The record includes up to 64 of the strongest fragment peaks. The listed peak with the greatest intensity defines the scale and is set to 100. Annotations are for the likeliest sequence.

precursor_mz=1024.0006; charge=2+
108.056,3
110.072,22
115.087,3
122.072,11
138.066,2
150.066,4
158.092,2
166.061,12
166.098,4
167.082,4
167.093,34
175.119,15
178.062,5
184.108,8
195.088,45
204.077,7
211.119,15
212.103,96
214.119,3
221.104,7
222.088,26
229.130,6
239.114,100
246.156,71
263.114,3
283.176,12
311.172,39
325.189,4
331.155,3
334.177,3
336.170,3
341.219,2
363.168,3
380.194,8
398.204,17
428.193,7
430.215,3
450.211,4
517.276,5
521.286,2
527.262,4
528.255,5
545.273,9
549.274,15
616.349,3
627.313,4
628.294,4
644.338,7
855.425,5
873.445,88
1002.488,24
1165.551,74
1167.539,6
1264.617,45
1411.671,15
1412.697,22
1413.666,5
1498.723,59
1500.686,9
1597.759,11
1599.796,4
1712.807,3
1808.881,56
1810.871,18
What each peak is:
y1 +R	175.119
y2 +A	246.156
y8	873.445
y9 +E	1002.488
y10 +Y	1165.551
y11 +V	1264.617
y12 +F	1411.671
y16	1808.881
b2 +TH	239.114
b3 +P	336.170
b4 +N	450.211
b5 +V	549.274
b13	1498.723
y1-NH3	158.092
y2-NH3	229.130
y8-H2O	855.425
b2-H2O	221.104
a2	211.119
a5	521.286
internal PN-CO	184.108
internal PN	212.103
internal NV	214.119
internal PNV	311.172
internal PVQ	325.189
internal VSF	334.177
internal PNVS	398.204
internal PNVSF	545.273
internal PVQSTD	628.294
internal PNVSFV	644.338
H immonium	110.072
Suggested sequence: THPNVSFVYEPVQSTDAR
Probability correct: 99%
Mods: none
Theoretical neutral mass: 2045.9807 Da
Error: +2.9 ppm
Bonds covered: 12 of 17
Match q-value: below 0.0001
Protein: Maltodextrin-binding protein (HMPREF9195_02129, A0AA87NKD9)
Protein positions: 63-80
Measured neutral mass: 2045.987 Da
Order not shown by the fragments: T1-H2, P11-Q13, S14-D16

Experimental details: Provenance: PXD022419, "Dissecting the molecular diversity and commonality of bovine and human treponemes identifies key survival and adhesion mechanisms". Sample details: material: cell pellet. Digestion of the proteins employed trypsin. The spectra were recorded on Q Exactive.